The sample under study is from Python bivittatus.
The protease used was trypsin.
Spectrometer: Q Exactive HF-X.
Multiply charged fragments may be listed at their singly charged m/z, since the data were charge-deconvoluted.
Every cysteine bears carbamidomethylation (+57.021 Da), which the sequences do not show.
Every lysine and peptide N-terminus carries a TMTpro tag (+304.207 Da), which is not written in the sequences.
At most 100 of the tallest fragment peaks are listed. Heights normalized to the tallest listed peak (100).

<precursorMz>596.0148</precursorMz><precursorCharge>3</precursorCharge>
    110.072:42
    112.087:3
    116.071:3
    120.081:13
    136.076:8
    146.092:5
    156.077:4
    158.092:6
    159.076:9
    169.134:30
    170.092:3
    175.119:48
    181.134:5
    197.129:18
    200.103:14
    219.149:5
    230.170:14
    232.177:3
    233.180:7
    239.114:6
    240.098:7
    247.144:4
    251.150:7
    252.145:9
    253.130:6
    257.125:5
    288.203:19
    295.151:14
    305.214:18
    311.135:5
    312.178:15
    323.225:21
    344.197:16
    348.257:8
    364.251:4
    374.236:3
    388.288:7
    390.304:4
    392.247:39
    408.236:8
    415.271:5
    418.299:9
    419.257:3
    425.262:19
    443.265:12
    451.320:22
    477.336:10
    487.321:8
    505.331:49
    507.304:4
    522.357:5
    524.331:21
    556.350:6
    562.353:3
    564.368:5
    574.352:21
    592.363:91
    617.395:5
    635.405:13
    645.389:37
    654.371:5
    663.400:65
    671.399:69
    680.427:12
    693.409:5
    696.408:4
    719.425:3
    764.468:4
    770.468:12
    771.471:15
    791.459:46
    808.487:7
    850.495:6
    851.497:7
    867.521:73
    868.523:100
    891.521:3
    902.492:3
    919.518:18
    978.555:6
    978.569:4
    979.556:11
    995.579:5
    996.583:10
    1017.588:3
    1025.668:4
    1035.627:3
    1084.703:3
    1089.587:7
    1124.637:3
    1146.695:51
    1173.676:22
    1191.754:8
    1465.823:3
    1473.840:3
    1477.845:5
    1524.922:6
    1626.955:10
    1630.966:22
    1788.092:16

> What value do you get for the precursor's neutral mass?
Evaluating 3 × (m/z − 1.00728) gives 1785.023 Da.

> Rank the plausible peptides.
SISAQQPVFVLHR
Conf.: near certain

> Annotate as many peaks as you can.
y(1)+ at 175.119, y(2)+ at 312.178, y(3)+ at 425.262, y(4)+ at 524.331, y(5)+ at 671.399, y(6)+ at 770.468, y(7)+ at 867.521, y(8)+ at 995.579, b(1)+ at 392.247, b(2)+ at 505.331, b(3)+ at 592.363, b(4)+ at 663.400, b(5)+ at 791.459, b(6)+ at 919.518, y(1)-NH3+ at 158.092, y(2)-NH3+ at 295.151, y(3)-NH3+ at 408.236, y(4)-NH3+ at 507.304, y(5)-NH3+ at 654.371, y(7)-NH3+ at 850.495, y(8)-NH3+ at 978.555, b(2)-H2O+ at 487.321, b(3)-H2O+ at 574.352, b(4)-H2O+ at 645.389, b(6)-NH3+ at 902.492, a(1)+ at 364.251, a(2)+ at 477.336, a(3)+ at 564.368, a(4)+ at 635.405, a(6)+ at 891.521, internal SA at 159.076, internal PV-CO at 169.134, internal PV at 197.129, internal AQ at 200.103, internal VF-CO at 219.149, internal VF at 247.144, internal LH at 251.150, internal QQ at 257.125, internal PVF at 344.197, internal PVFV at 443.265, internal PVFVL at 556.350, internal PVFVLH at 693.409, imm H at 110.072, imm R-NH3 at 112.087, imm F at 120.081, tag ion at 305.214

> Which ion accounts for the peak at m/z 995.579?
m/z 995.579 is y(8)+: the last 8 residues (QPVFVLHR), charge 1+.

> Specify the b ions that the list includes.
b1, b2, b3, b4, b5 and b6.

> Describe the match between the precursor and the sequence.
The theoretical m/z is 596.0147, which gives an error of +0.2 ppm.